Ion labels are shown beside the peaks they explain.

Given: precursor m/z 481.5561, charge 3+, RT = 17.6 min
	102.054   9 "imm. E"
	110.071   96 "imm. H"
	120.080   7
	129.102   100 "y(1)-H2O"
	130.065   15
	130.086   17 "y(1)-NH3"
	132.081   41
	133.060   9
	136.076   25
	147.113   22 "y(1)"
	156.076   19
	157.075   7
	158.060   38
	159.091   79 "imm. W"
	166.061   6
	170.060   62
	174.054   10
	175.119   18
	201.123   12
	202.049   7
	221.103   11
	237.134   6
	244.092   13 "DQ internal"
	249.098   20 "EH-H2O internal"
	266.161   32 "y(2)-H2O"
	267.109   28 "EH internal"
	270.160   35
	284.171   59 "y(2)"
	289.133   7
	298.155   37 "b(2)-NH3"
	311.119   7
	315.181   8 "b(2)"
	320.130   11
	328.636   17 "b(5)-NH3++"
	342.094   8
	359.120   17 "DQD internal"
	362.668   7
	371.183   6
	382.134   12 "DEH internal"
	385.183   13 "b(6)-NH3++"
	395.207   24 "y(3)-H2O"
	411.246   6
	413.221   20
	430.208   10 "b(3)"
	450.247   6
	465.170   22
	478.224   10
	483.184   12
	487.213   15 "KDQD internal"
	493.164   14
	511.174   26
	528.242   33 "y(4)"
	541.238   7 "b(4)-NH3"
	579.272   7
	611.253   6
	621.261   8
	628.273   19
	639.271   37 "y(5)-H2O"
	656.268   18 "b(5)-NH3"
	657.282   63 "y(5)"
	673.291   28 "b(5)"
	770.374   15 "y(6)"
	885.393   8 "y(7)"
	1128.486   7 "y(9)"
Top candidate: WKDQDIEDEHK - 0.99
Formula: C62H91N17O23
Monoisotopic mass: 1441.6474 Da

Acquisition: The sample: run type: standard. Fragmentation type: HCD. Source: synthetic peptides.